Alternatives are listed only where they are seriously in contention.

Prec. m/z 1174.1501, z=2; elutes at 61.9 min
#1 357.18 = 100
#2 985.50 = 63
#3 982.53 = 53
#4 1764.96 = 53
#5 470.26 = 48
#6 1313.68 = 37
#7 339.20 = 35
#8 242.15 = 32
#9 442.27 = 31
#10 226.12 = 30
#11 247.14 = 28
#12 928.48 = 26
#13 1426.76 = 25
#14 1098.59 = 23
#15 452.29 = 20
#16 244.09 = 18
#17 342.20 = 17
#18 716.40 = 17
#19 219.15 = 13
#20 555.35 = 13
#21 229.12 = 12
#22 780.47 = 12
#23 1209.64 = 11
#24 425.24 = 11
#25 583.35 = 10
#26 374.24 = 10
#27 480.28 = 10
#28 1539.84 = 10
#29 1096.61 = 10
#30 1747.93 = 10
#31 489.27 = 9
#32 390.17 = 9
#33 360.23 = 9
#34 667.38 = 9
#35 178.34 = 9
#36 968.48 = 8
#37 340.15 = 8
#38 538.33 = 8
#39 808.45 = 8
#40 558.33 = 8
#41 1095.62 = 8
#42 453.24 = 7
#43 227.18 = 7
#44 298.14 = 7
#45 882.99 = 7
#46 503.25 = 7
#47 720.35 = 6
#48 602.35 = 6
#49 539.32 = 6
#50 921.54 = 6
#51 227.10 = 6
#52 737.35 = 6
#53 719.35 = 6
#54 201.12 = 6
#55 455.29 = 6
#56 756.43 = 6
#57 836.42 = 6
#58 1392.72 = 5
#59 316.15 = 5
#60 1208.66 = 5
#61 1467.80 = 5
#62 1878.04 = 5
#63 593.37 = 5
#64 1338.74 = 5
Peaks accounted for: 374.24: y_3, 489.27: y_4, 602.35: y_5, 716.40: y_6, 928.48: y_8, 985.50: y_9, 1098.59: y_10, 1313.68: y_12, 1426.76: y_13, 1539.84: y_14, 1764.96: y_16, 882.99: y_16^2, 1878.04: y_17, 242.15: b_2, 357.18: b_3, 470.26: b_4, 583.35: b_5, 808.45: b_7, 921.54: b_8, 968.48: y_9-17, 1747.93: y_16-17, 340.15: b_3-17, 453.24: b_4-17, 442.27: a_4, 555.35: a_5, 780.47: a_7, 201.12: int(IS), 226.12: int(PQ), 227.18: int(IL), 229.12: int(DI), 244.09: int(QD), 339.20: int(LPQ), 342.20: int(DIL), 452.29: int(ILPQ), 539.32: int(PQIIS), 667.38: int(PQIISQ)
Likeliest peptide: LQDILPQIISQLGPDNLDNLK, 0.99
Mods: none | Chemical formula: C104H175N27O34 | Mass error: +2.6 ppm | Bonds covered: 14 of 20 | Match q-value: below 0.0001 | Protein: Nascent polypeptide-associated complex subunit beta (At1g73230, Q9CAT7) | Residues: 93-113 | Protein's organism: Arabidopsis thaliana | Precursor neutral mass: 2346.286 Da | Residues whose order the peaks leave open: L1-Q2, P6-Q7, S10-Q11, P14-D15, N19-K21
Looks chimeric with: VFIMDNC[Carbamidomethyl]EELIPEYLSFVK/2 at m/z 1173.58, with 247.14: b_2, 360.23: b_3, 480.28: y_4, 593.37: y_5, 756.43: y_6, 982.53: y_8, 1095.62: y_9

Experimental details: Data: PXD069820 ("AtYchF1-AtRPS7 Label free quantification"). The specimen is from Arabidopsis thaliana. Total protein from 11-day-old whole seedlings, chloroform-methanol precipitation, urea lysis, DTT/iodoacetamide, overnight tryptic digestion, C18 desalting; label-free LC-MS/MS on an Orbitrap Fusion Lumos. Sample conditions: material: whole seedlings; time: 11 days old. The peptides result from digestion with trypsin. Acquired on Orbitrap Fusion Lumos with HCD.